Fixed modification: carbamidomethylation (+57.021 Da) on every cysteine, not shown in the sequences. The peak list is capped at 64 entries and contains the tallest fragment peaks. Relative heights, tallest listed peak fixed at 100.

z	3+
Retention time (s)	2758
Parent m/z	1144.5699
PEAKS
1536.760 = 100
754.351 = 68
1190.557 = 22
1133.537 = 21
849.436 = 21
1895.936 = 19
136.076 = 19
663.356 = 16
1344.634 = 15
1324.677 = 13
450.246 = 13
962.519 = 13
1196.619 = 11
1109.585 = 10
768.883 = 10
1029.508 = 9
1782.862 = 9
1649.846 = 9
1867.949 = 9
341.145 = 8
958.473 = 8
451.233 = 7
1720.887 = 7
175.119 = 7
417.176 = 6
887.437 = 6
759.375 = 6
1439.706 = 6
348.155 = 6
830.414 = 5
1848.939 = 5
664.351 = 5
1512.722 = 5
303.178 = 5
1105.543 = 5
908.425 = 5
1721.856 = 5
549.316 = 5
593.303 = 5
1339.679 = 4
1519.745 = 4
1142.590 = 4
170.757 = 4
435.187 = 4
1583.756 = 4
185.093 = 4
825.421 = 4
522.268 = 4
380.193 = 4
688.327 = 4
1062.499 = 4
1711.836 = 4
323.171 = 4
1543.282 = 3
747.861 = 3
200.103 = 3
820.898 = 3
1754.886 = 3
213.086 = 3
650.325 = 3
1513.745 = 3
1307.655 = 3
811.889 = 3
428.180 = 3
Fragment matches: 175.119 y1+ +R, 303.178 y2+ +Q, 450.246 y3+ +F, 549.316 y4+ +V, 663.356 y5+ +N, 849.436 y6+ +W, 962.519 y7+ +L, 1109.585 y8+ +F, 1196.619 y9+ +S, 1324.677 y10+ +Q, 1439.706 y11+ +D, 1536.760 y12+ +P, 768.883 y12++, 1649.846 y13+ +L, 825.421 y13++, 1720.887 y14+ +A, 1848.939 y16+ +GA, 1339.679 y27++, 185.093 b2+ +[Acetyl]-AA, 348.155 b3+ +Y, 435.187 b4+ +S, 754.351 b6+ +YR, 908.425 b8+ +PG, 1062.499 b10+ +PG, 1133.537 b11+ +A, 1190.557 b12+ +G, 1344.634 b14+ +PG, 1512.722 b16+ +PA, 1583.756 b17+ +A, 820.898 b18++ +G, 1782.862 b20+ +AA, 1895.936 b21+ +L, 1307.655 y10-NH3+, 1519.745 y12-NH3+, 417.176 b4-H2O+, 747.861 b16-H2O++, 811.889 b18-H2O++, 1105.543 a11+, 1867.949 a21+, 200.103 internal AAG, 213.086 internal PD, 323.171 internal PGPA, 341.145 internal PDQ, 380.193 internal PGPGA, 428.180 internal PDQS, 451.233 internal PGPAAG, 688.327 internal PDQSFL, 136.076 Imm-Y
Candidate: [Acetyl]-AAYSYRPGPGAGPGPAAGAALPDQSFLWNVFQR
ID confidence: 99%
Could also be: none close
Chemical formula: C158H227N43O44
Monoisotopic mass: 3430.6847 Da
Precursor error: +0.9 ppm
Explained intensity: 87%
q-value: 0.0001
Protein's organism: Homo sapiens
Observed mass: 3430.688 Da
Stretches of unproven order: A1-A2, Y5-R6, P7-G8, P9-G10, P13-G14, P15-A16

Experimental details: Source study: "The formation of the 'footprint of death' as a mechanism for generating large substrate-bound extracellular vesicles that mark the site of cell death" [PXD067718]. The sample is from Homo sapiens. Experimental condition: strain: A431; treatment: BH3-mimetic cocktail (ABT-737 plus S63845); dose: 2.5 µM ABT-737, 0.5 µM S63845. Cleaved with trypsin. Spectra from Orbitrap Eclipse, fragmentation method HCD.